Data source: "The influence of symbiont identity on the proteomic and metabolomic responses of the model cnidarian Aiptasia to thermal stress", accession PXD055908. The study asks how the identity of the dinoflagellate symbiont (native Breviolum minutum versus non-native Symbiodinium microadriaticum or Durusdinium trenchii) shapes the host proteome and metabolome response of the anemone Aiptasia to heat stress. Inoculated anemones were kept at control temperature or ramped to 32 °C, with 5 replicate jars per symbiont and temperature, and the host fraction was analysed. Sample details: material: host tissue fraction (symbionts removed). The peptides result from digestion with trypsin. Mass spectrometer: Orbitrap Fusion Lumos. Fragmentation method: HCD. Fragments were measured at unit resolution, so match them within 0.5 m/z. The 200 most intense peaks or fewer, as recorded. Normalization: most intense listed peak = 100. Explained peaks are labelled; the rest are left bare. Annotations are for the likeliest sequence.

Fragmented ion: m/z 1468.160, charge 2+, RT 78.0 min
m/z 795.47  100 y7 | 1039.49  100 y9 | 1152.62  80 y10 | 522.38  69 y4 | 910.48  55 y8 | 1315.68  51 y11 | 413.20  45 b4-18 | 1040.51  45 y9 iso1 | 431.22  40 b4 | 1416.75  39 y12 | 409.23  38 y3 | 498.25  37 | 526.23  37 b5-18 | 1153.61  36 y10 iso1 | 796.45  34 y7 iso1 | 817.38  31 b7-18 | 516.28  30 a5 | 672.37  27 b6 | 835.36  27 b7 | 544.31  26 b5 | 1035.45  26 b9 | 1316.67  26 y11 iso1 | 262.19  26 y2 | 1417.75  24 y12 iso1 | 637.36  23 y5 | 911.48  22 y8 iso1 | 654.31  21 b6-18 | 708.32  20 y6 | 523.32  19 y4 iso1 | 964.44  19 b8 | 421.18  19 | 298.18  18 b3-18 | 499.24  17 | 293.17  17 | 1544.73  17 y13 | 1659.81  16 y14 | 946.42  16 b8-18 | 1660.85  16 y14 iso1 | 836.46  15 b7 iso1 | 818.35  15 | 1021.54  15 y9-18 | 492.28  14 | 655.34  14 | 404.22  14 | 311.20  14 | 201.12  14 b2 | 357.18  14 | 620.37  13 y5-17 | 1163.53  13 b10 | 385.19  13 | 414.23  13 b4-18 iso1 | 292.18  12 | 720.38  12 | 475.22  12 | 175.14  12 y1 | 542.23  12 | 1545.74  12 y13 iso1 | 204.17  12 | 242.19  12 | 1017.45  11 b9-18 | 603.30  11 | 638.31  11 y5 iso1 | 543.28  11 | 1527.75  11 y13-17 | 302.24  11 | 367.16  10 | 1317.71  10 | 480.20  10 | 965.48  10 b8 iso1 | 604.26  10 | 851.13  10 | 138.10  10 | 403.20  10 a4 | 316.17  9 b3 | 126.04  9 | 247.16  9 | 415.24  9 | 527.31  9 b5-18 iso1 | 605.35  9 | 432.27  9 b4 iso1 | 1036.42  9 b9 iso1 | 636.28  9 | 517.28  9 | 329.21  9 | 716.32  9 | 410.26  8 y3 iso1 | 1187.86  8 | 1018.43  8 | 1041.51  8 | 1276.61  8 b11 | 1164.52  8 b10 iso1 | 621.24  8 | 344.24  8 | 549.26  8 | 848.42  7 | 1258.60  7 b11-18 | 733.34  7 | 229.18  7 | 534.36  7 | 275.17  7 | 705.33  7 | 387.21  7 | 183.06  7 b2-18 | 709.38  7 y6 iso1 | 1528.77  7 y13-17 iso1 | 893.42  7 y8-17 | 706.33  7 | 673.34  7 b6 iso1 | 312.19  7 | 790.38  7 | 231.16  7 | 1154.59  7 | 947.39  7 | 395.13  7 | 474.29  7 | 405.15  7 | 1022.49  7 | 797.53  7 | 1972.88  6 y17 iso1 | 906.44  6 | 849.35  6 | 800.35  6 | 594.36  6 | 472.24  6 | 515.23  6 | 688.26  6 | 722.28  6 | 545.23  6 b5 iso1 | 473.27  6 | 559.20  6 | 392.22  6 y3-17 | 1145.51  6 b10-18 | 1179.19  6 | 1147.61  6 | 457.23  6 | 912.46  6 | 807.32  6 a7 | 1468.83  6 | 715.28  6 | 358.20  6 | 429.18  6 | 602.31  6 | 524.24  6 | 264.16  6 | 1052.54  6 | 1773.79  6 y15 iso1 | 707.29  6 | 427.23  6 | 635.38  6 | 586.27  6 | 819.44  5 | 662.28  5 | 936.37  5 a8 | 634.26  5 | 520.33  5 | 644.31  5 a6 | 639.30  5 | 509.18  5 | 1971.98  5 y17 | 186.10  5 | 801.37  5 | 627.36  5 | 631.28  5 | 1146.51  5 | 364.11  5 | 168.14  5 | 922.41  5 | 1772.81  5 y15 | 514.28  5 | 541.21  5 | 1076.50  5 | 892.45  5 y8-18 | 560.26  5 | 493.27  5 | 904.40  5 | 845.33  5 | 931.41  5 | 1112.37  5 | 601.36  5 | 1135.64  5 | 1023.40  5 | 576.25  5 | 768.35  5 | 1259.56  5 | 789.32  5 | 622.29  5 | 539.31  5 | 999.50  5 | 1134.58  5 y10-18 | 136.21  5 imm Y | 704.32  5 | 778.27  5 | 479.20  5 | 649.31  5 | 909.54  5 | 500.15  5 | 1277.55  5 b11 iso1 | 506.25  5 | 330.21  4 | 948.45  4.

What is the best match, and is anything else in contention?
EADDIQYEAQLDQTYIEDSADLFSR (confident, 99%)